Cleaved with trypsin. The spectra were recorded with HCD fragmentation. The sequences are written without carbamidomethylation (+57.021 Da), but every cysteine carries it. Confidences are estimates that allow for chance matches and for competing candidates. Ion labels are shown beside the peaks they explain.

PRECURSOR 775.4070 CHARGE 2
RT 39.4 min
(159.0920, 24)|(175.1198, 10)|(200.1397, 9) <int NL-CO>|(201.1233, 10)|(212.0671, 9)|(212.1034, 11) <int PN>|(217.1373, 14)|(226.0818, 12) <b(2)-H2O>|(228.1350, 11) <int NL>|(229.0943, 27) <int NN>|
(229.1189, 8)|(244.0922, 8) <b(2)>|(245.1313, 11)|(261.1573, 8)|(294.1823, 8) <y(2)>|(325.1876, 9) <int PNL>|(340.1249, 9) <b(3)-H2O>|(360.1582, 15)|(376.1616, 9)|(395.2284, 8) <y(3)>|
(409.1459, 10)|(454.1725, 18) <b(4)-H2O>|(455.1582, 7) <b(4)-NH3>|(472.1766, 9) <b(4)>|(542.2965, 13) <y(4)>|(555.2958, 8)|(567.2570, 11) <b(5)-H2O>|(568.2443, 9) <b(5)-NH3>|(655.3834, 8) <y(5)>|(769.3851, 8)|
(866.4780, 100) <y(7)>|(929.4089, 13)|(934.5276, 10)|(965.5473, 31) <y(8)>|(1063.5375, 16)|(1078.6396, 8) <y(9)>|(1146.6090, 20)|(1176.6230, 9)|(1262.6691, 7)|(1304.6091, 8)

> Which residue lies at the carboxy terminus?
Lysine, K.

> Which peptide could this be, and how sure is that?
ENNNLVPNLFTFK (very high)

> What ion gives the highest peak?
For m/z 866.4780, the assignment is y(7): the last 7 residues (PNLFTFK), charge 1+.